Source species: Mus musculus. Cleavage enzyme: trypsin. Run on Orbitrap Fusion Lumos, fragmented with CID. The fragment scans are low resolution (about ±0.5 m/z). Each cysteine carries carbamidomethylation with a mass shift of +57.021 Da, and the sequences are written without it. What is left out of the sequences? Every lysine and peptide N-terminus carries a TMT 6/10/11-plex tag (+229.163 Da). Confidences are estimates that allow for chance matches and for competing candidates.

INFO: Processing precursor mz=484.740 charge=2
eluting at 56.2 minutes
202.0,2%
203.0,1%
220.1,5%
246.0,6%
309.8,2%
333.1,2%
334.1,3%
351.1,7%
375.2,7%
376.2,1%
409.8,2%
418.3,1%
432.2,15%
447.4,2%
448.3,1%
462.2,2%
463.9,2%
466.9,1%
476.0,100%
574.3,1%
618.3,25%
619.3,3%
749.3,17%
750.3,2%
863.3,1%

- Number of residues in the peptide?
  Peptide length = 7 residues.

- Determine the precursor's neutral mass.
  The m/z less the proton mass (1.00728), all multiplied by 2, is 967.465 Da.

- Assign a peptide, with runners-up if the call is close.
  AM[Oxidation]GIMNS
Match confidence: very high
Not ruled out: none found

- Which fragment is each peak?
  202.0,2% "y2-H2O"
203.0,1% "n/a"
220.1,5% "y2"
246.0,6% "n/a"
309.8,2% "n/a"
333.1,2% "n/a"
334.1,3% "y3-NH3"
351.1,7% "y3"
375.2,7% "n/a"
376.2,1% "n/a"
409.8,2% "n/a"
418.3,1% "n/a"
432.2,15% "n/a"
447.4,2% "n/a"
448.3,1% "n/a"
462.2,2% "n/a"
463.9,2% "n/a"
466.9,1% "n/a"
476.0,100% "parent-H2O++"
574.3,1% "n/a"
618.3,25% "b4"
619.3,3% "b4 M+1"
749.3,17% "b5"
750.3,2% "b5 M+1"
863.3,1% "n/a"